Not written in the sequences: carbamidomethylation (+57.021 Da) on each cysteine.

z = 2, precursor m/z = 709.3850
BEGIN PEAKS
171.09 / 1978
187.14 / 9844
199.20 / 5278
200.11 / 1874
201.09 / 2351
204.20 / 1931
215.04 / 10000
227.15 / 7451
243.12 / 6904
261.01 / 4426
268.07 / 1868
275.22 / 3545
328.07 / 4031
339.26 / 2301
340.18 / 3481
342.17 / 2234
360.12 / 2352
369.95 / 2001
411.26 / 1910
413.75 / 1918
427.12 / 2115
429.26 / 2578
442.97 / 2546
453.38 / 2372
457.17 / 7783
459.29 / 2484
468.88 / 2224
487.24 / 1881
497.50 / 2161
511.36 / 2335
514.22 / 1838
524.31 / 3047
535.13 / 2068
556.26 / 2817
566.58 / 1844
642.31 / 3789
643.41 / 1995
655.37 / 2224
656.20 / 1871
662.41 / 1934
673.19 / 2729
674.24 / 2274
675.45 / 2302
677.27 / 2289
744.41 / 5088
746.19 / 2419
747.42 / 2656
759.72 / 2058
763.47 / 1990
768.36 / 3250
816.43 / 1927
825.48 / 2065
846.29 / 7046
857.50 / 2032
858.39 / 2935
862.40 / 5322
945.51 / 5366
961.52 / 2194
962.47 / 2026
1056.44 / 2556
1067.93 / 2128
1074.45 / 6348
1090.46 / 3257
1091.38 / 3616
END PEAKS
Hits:
* DVIEVVEM(+15.99)VLAGK	0.99
Modifications: oxidation on M8
Molecular formula: C62H108N14O21S
Explained intensity: 29%
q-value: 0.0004
Residues whose order the peaks leave open: D1-V2, E7-M8, V9-L10, G12-K13
Identified fragments: 187.14 [a2], 204.20 [y2], 215.04 [b2], 275.22 [y3], 328.07 [b3], 429.26 [a4], 457.17 [b4], 487.24 [y5], 556.26 [b5], 655.37 [b6], 763.47 [y7], 862.40 [y8], 961.52 [y9], 1090.46 [y10]

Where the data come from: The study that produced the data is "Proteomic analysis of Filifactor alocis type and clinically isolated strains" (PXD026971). The sample material stems from Filifactor alocis. Sample conditions: material: cells; medium: fastidious anaerobe agar; time: 3 days; extract: tryptic digest (PreOmics iST). Protease used: trypsin. Spectra from Orbitrap Fusion, fragmentation method HCD. Fragment m/z values are accurate only to about 0.5.